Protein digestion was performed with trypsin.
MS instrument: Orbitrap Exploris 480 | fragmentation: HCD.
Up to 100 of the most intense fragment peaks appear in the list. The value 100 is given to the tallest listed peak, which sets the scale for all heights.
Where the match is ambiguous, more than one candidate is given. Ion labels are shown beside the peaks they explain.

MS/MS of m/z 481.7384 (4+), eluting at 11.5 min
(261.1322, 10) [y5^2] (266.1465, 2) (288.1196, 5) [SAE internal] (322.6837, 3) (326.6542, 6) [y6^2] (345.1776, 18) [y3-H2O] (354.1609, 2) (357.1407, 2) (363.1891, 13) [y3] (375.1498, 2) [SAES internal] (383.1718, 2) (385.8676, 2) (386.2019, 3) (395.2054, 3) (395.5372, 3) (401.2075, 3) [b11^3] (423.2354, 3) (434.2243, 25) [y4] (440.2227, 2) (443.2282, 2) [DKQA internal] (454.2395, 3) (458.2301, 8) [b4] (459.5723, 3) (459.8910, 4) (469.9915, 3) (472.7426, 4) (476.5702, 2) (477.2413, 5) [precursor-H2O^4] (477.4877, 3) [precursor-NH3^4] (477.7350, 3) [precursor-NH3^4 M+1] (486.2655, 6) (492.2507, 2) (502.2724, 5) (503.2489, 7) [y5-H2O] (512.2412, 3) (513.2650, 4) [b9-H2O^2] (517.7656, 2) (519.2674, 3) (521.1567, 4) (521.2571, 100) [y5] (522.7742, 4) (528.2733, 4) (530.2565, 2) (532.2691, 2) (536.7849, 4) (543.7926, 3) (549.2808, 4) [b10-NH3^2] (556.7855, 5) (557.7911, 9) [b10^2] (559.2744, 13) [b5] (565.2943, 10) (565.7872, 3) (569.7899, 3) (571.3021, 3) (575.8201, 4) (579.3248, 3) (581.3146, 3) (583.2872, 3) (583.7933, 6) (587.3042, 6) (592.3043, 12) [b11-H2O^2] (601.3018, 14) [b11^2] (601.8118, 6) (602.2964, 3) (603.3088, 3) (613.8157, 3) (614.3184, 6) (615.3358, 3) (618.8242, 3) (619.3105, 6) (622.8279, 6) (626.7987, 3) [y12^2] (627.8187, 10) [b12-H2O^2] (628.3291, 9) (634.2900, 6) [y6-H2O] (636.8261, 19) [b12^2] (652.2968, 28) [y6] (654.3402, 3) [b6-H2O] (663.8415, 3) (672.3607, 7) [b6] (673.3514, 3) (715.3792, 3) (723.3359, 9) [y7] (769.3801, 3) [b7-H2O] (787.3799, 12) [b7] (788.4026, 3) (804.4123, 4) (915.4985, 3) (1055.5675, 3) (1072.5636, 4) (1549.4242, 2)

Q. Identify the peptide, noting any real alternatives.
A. AEKETLDKQASAMSAESK [99%]

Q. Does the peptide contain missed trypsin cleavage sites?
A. Cleavage did not occur after K3 and K8; the total is 2.

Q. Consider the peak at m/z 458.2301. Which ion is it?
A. m/z 458.2301 represents b4, namely the first 4 residues (AEKE), charge 1+.

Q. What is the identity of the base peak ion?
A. At m/z 521.2571: y5, corresponding to the last 5 residues (SAESK), charge 1+.